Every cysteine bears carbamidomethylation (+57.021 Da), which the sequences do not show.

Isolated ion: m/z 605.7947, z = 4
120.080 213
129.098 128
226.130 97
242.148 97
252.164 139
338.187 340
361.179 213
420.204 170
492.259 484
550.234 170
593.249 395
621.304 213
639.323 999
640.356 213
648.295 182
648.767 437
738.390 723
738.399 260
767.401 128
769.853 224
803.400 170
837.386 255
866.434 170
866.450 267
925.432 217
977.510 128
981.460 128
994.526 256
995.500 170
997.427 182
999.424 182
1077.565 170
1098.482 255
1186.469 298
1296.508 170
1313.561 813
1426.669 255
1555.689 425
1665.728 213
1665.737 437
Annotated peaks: 361.179 y3 +GER, 837.386 y7, 997.427 y8 +C, 1098.482 y9 +T, 593.249 y10++ +S, 1313.561 y11 +Q, 1426.669 y12 +I, 338.187 b3 +HLS, 492.259 b5 +PG, 639.323 b6 +F, 738.390 b7 +V, 866.450 b8 +Q, 994.526 b9 +Q, 1296.508 y11-NH3, 648.767 y11-NH3++, 1665.728 y14-NH3, 621.304 b6-H2O, 120.080 Imm-F
First choice: HLSPGFVQQIQSTCSTCKGER
P(correct): 99%
Could also be: n/a
Calculated mass: 2419.1373 Da; Precursor error: +5.1 ppm; Matched intensity: 61%; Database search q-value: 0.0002; Neutral mass: 2419.150 Da; Residues the ladder does not order: H1-S3, P4-G5, S15-K18, G19-R21

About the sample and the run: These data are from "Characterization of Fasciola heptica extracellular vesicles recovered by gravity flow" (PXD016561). The sample comes from Fasciola hepatica. Sample conditions: material: extracellular vesicles from excretory-secretory products; time: adult stage, 5 h culture; extract: gravity flow dialysis isolation. Protein digestion was performed with trypsin.